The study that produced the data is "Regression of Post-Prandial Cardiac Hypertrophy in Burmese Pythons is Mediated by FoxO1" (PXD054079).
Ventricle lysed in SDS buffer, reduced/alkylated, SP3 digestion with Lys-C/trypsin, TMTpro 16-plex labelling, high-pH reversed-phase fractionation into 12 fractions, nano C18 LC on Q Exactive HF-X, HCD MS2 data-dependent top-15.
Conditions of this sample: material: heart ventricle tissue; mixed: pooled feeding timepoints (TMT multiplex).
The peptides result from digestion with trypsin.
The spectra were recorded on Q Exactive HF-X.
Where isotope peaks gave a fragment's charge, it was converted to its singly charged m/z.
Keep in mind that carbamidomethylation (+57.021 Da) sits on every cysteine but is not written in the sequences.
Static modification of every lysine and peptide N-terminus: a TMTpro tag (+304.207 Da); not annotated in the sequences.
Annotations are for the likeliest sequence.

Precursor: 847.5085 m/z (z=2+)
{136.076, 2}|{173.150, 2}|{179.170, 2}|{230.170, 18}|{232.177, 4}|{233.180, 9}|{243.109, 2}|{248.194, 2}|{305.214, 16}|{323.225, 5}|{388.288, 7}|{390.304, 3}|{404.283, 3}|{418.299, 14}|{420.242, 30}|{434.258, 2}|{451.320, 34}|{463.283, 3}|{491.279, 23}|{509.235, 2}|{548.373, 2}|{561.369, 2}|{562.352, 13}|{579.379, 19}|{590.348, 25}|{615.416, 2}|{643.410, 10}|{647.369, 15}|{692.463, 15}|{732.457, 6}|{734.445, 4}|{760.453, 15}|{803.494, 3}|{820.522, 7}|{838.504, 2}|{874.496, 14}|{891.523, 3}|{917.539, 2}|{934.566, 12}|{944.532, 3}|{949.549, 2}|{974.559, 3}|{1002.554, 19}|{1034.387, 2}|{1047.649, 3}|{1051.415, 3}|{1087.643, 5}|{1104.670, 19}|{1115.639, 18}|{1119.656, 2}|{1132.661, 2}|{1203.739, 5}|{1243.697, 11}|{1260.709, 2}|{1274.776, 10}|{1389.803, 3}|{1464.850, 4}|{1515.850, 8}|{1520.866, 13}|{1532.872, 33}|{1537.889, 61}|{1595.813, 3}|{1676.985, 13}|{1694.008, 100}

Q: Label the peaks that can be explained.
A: 1694.008 [parent], 451.320 [y1], 420.242 [b1], 590.348 [b3], 491.279 [b2], 1002.554 [b7], 579.379 [y2], 1104.670 [y7], 1115.639 [b8], 305.214 [tag ion], 760.453 [b5], 647.369 [b4], 692.463 [y3], 874.496 [b6], 562.352 [a3], 934.566 [y5], 1243.697 [b9], 1274.776 [y9], 820.522 [y4], 732.457 [a5], 1203.739 [y8], 1087.643 [y7-NH3], 803.494 [y4-NH3], 1047.649 [y6], 463.283 [a2], 974.559 [a7], 838.504 [parent-H2O^2], 917.539 [y5-NH3], 561.369 [y2-H2O], 243.109 [int NQ]

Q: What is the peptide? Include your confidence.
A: DAVGLNQLQK
Confidence: 0.99

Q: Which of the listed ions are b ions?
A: b1, b2, b3, b4, b5, b6, b7, b8 and b9.

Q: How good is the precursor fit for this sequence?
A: We calculate m/z 847.5083, so the error is +0.3 ppm.

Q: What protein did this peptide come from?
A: N-acylneuraminate cytidylyltransferase (CMAS, A0A9F2R5W6), residues 291 to 300.